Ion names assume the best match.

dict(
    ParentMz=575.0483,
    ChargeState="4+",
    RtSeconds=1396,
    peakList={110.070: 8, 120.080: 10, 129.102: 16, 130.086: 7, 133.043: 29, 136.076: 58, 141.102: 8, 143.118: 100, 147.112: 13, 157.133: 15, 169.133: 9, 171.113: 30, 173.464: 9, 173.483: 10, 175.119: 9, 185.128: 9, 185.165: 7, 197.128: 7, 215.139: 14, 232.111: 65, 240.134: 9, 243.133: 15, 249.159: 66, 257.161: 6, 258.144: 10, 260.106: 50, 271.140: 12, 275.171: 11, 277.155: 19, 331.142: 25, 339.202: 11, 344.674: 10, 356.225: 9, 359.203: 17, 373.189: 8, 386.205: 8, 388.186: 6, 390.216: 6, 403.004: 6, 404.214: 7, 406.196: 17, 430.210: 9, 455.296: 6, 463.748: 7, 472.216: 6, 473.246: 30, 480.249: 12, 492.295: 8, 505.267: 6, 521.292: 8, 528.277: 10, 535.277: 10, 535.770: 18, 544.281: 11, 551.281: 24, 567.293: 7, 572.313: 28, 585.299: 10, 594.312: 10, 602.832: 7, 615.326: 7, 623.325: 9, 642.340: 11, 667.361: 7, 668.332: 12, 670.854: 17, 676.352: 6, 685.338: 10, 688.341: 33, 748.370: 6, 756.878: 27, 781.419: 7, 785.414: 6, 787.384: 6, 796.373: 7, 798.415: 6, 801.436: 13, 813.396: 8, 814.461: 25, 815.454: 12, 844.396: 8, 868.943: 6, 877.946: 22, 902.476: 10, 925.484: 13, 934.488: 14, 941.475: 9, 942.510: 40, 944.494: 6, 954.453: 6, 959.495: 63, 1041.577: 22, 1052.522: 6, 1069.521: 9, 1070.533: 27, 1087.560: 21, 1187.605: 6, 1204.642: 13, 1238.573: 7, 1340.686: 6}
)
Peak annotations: 147.112: y1 +K, 275.171: y2 +Q, 404.214: y3 +E, 551.281: y4 +F, 688.341: y5 +H, 344.674: y5 2+, 801.436: y6 +I, 902.476: y7 +T, 959.495: y8 +G, 480.249: y8 2+, 1087.560: y9 +Q, 544.281: y9 2+, 642.340: y11 2+ +PV, 1340.686: y12 +G, 670.854: y12 2+, 756.878: y14 2+ +GD, 877.946: y15 2+ +K(gg), 934.488: y16 2+ +L, 623.325: y16 3+, 171.113: b2 +AV, 331.142: b3 +C(cam), 430.210: b4 +V, 129.102: y1-H2O, 130.086: y1-NH3, 257.161: y2-H2O, 258.144: y2-NH3, 386.205: y3-H2O, 941.475: y8-H2O, 1070.533: y9-NH3, 535.277: y9-H2O 2+, 535.770: y9-NH3 2+, 585.299: y10-NH3 2+, 748.370: y14-NH3 2+, 868.943: y15-H2O 2+, 925.484: y16-H2O 2+, 143.118: a2, 169.133: PV-CO internal, 197.128: PV internal, 215.139: TI internal, 232.111: VC(cam)-CO internal, 260.106: VC(cam) internal, 373.189: C(cam)VL internal, 455.296: VLK(gg) internal, 472.216: K(gg)GDG internal, 528.277: LK(gg)GD internal, 615.326: C(cam)VLK(gg) internal, 110.070: imm. H, 120.080: imm. F, 133.043: imm. C(cam)
Likeliest peptide: AVC(cam)VLK(gg)GDGPVQGTIHFEQK
How sure: 99%
Next best: nothing close
Molecular formula: C100H161N29O31S
Error: +0.3 ppm
Bond coverage: 16 of 19
Protein match: Superoxide dismutase [Cu-Zn] (Sod1, P08228)
Measured neutral mass: 2296.164 Da
Order not shown by the fragments: A1-V2, G7-D8, P10-V11

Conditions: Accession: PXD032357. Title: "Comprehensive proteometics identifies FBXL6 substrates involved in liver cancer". Origin (species): Mus musculus. The sample: material: liver tissue; health: hepatocellular carcinoma. The peptides result from digestion with trypsin. Note that the data were acquired on Orbitrap Fusion with HCD fragmentation.